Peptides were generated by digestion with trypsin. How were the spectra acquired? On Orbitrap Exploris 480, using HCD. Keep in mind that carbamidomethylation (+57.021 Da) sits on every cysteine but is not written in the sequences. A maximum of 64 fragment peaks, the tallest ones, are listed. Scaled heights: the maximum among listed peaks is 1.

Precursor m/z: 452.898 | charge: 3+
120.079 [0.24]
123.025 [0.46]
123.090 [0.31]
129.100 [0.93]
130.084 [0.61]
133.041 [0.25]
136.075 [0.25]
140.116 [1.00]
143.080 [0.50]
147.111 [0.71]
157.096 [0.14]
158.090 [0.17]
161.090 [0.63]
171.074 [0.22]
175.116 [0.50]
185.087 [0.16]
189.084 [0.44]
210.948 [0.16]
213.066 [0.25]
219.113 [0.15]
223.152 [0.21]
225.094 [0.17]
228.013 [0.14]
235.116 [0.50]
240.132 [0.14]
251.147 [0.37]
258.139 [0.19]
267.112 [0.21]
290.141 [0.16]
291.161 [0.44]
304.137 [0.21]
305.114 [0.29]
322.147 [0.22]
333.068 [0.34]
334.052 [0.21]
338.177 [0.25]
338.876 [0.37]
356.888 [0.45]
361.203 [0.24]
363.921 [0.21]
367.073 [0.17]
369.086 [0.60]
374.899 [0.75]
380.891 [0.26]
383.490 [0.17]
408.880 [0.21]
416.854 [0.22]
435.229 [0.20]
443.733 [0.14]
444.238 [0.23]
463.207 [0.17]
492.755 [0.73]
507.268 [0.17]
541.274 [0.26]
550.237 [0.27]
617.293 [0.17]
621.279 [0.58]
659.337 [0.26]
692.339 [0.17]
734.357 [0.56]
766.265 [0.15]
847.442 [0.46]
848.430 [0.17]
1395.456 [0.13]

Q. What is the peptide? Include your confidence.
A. STSPHLLASGDGSK, very strong

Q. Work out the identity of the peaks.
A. 147.111: y(1); 291.161: y(3); 463.207: y(5); 550.237: y(6); 621.279: y(7); 734.357: y(8); 847.442: y(9); 492.755: y(10)++; 541.274: y(11)++; 189.084: b(2); 129.100: y(1)-H2O; 130.084: y(1)-NH3; 267.112: y(6)-NH3++; 171.074: b(2)-H2O; 161.090: a(2); 304.137: int SPH-H2O; 322.147: int SPH; 435.229: int SPHL

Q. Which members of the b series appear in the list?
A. b2.

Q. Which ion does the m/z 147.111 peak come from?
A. Peak at m/z 147.111, assigned y(1): the last residue (K), charge 1+.

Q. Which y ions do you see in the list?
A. y1, y3, y5, y6, y7, y8, y9, y10 and y11.

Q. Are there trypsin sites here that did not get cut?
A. Count: 0.